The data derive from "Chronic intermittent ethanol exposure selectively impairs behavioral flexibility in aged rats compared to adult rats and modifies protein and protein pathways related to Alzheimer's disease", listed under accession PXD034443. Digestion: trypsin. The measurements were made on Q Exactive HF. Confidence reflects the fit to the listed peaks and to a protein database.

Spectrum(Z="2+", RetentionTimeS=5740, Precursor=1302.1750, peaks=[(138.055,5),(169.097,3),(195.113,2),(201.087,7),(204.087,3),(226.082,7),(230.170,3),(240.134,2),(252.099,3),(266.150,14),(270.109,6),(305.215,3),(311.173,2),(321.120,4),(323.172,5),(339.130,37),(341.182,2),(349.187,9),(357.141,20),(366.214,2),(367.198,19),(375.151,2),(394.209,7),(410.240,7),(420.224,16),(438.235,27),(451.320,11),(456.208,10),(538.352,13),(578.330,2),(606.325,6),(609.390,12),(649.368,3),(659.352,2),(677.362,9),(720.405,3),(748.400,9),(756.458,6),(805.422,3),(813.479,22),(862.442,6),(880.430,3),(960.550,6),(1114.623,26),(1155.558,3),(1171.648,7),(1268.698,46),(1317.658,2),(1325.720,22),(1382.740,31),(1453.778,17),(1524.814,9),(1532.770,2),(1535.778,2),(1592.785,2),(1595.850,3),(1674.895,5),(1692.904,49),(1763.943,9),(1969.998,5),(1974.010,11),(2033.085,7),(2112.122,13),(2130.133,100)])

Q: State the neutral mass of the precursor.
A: In daltons, 2602.335, from (m/z − 1.00728) × 2.

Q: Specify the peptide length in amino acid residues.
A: Residues: 26.

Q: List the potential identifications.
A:
  (ac)-ASSSVPPATAPAAAGGPGPGFGFASK(tmtpro) (prob. 99%)

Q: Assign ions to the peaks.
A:
internal PA	169.097
internal PP	195.113
b2	201.087
internal APA	240.134
internal PPA	266.150
b3-H2O	270.109
cleaved tag	305.215
internal APAA	311.173
internal PATA	341.182
b4-H2O	357.141
internal PPAT	367.198
b4	375.151
internal PPATA	438.235
y1	451.320
b5-H2O	456.208
y2	538.352
y3	609.390
y4	756.458
y5	813.479
y6	960.550
y8	1114.623
y9	1171.648
y10	1268.698
y11	1325.720
y12	1382.740
y13	1453.778
y14	1524.814
y15	1595.850
y16-H2O	1674.895
y16	1692.904
y17	1763.943
y20	2033.085
y21-H2O	2112.122
y21	2130.133

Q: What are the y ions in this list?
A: y1, y2, y3, y4, y5, y6, y8, y9, y10, y11, y12, y13, y14, y15, y16, y17, y20 and y21.

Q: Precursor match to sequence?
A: That is an error of +0.1 ppm, since the calculated m/z is 1302.1749.

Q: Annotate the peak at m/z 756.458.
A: What appears at m/z 756.458 is y4, namely the last 4 residues (FASK), charge 1+.

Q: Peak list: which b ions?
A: b2 and b4.